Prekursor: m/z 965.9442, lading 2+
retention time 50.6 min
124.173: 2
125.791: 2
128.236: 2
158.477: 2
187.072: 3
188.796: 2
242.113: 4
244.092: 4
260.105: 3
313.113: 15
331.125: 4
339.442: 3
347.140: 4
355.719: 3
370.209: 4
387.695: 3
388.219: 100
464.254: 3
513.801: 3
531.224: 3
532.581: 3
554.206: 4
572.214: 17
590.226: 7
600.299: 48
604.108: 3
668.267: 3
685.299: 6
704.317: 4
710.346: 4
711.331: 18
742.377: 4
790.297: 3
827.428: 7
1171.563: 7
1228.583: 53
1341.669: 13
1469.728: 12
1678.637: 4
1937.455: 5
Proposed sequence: DAGSMGAIGDTQVQPDPGSK (confidence 99%)
Mods: none; Calculated mass: 1929.8738 Da; Matched intensity: 84%; Backbone bonds with an ion: 10 of 19; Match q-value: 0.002; Source protein: Copper-binding protein (THSYN_08140, A0A2K8U5R4); Protein positions: 103-122; Order taken from the database: D1-A2, G6-A7, D10-Q12, V13-Q14, P15-D16, P17-K20
What each peak is: y4 at 388.219, y12 at 1228.583, y6 at 600.299, y7-NH3 at 711.331, b7-H2O at 572.214, b4-H2O at 313.113, y13 at 1341.669, y15 at 1469.728, y11 at 1171.563, y8 at 827.428, b7 at 590.226, b8-H2O at 685.299, y7-H2O at 710.346, y4-H2O at 370.209, b3 at 244.092, b4 at 331.125, internal PGS at 242.113, internal AGSM at 347.140, b2 at 187.072, internal MGA at 260.105

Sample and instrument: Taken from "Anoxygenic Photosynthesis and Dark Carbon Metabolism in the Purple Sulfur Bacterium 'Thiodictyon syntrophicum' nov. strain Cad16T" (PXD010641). Material from Candidatus Thiodictyon syntrophicum str. Cad16 was analysed. Sample details: strain: Cad16T; genome: GCA_002813775.1; material: cells from in situ dialysis bag culture; medium: autotrophic Pfennig's medium II; setting: Lake Cadagno chemocline, in situ. The sample was digested using trypsin. Instrument: Q Exactive; fragmentation: HCD.